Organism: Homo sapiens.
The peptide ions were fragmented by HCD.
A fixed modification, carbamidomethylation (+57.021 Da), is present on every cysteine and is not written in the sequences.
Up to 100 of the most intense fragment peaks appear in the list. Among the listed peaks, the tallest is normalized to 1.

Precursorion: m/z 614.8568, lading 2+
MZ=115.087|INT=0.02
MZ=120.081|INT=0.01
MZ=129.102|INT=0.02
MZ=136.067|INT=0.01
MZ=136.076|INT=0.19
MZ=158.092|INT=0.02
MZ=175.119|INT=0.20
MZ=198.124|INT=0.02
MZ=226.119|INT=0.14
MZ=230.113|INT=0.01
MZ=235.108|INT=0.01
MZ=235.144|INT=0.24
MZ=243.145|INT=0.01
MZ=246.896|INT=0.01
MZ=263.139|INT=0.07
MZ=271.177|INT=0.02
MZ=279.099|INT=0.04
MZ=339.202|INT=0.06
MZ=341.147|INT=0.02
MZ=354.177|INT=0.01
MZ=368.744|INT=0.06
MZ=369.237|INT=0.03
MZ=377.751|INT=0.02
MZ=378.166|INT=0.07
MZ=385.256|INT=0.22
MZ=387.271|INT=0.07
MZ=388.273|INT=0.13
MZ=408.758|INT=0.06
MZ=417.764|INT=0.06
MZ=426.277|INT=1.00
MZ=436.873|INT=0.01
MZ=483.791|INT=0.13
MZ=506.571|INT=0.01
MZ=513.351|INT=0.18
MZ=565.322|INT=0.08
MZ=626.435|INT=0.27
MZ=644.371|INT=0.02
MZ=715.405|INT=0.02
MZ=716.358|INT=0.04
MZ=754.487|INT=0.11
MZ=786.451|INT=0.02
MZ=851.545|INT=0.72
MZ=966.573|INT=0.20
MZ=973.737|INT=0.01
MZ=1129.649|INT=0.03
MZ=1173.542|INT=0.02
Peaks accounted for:
175.119: y1+
385.256: y3+
513.351: y4+
626.435: y5+
754.487: y6+
377.751: y6++
851.545: y7+
426.277: y7++
966.573: y8+
483.791: y8++
565.322: y9++
263.139: b2+
378.166: b3+
716.358: b6+
158.092: y1-NH3+
271.177: y2-NH3+
369.237: y6-NH3++
417.764: y7-NH3++
235.144: a2+
198.124: internal PQ-CO
226.119: internal PQ
279.099: internal YD
339.202: internal PQL
341.147: internal DPQ
136.076: immonium Y
Proposed peptide: VYDPQLKPLR
Match probability: 99%
Modifications: none; Calculated mass: 1227.6976 Da; Error: +1.2 ppm; Matched intensity: 88%; Taxon: Homo sapiens; Observed mass: 1227.699 Da